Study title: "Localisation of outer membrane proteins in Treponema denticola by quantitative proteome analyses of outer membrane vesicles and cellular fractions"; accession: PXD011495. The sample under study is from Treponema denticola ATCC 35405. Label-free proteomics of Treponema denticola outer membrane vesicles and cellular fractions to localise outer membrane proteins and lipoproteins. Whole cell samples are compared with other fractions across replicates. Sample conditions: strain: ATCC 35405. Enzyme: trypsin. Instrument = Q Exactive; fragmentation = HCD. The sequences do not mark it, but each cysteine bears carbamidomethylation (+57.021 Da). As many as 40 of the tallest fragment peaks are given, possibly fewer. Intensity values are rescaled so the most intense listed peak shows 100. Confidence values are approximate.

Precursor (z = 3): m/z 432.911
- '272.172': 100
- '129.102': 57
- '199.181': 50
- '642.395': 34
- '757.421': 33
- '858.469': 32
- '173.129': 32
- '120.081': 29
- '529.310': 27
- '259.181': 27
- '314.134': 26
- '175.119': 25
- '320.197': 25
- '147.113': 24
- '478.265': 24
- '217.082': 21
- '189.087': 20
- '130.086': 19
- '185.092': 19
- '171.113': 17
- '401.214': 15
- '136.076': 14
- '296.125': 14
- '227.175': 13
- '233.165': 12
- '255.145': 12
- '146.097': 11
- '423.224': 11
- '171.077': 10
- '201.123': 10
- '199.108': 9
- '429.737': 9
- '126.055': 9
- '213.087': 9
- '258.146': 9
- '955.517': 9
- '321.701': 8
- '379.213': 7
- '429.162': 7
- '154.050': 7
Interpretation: LLDPTDLKEPR - confident
Mods: none | Chemical formula: C57H97N15O19 | Intensity explained: 65% | Bond coverage: 9 of 10 | Source protein: Methionine--tRNA ligase (metG, Q73NT9) | Taxon: Treponema denticola | Order not shown by the fragments: none
Interpreted peaks: y2 272.172, a2 199.181, y5 642.395, y6 757.421, y7 858.469, y4 529.310, int. DPT 314.134, y1 175.119, y8 2+ 478.265, int. TD 217.082, int. TD-CO 189.087, int. DP-CO 185.092, int. PT-CO 171.113, y3 401.214, int. DPT-H2O 296.125, b2 227.175, y2-NH3 255.145, int. PT 199.108, y7 2+ 429.737, int. DP 213.087, int. KE 258.146, y8 955.517, y5 2+ 321.701, y6 2+ 379.213, int. DPTD 429.162